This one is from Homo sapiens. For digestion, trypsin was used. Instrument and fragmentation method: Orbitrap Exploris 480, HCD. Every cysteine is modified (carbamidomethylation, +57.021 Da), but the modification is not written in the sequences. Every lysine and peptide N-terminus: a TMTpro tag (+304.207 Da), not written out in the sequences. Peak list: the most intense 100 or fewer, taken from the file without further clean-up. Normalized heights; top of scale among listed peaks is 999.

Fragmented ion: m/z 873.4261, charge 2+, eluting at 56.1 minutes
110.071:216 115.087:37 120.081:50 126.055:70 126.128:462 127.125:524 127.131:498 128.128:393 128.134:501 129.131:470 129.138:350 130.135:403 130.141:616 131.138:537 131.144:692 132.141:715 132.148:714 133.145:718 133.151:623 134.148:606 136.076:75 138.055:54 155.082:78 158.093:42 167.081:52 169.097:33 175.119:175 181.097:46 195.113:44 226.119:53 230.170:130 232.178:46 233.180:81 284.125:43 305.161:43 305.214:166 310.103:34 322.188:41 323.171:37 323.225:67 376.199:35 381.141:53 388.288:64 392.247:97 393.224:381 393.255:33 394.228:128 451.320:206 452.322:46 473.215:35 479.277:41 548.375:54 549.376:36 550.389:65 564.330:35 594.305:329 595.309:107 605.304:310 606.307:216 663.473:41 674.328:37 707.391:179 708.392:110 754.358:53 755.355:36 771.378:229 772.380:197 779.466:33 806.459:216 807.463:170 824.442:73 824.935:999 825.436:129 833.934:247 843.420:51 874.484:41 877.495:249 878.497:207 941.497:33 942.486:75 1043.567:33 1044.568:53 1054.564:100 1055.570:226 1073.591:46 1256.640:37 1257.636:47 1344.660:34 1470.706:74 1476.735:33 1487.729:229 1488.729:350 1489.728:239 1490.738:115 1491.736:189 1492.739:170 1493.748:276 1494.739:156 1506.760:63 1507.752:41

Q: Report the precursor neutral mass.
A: Evaluating 2 × (m/z − 1.00728) gives 1744.838 Da.

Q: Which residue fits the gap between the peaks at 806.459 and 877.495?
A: The difference is 71.036, which corresponds to alanine (A), residue mass 71.037.

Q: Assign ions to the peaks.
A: y1 175.119; y2 322.188; y3 393.224; y5 605.304; b1 392.247; b2 479.277; b3 594.305; b4 707.391; b5 806.459; b6 877.495; y1-NH3 158.093; y2-NH3 305.161; y3-NH3 376.199; y6-H3PO4 674.328; y7-H3PO4 771.378; y10-H3PO4 1054.564; b8-H3PO4 1043.567; p-H3PO4²⁺ 824.442; PDA internal 284.125; imm(F) 120.081; whole tag 305.214; reporter ion 126.128; reporter ion 127.125; reporter ion 127.131; reporter ion 128.128; reporter ion 128.134; reporter ion 129.131; reporter ion 129.138; reporter ion 130.135; reporter ion 130.141; reporter ion 131.138; reporter ion 131.144; reporter ion 132.141; reporter ion 132.148; reporter ion 133.145; reporter ion 133.151; reporter ion 134.148; b1+i 393.255; y3+i 394.228; b3+i 595.309; y5+i 606.307; b4+i 708.392; y7-H3PO4+i 772.380; b5+i 807.463; b6+i 878.497

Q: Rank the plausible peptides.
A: SSDLVAPS(ph)PDAFR
Certainty: secure

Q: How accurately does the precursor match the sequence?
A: That is an error of +1.1 ppm, since the calculated m/z is 873.4252.

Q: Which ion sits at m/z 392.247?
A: The annotation at m/z 392.247 is b1, which stands for the first residue (S), charge 1+.

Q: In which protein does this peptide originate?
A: TP53-binding protein 1 (TP53BP1, Q12888), residues 359 to 371.

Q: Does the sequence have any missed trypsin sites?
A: Zero missed sites.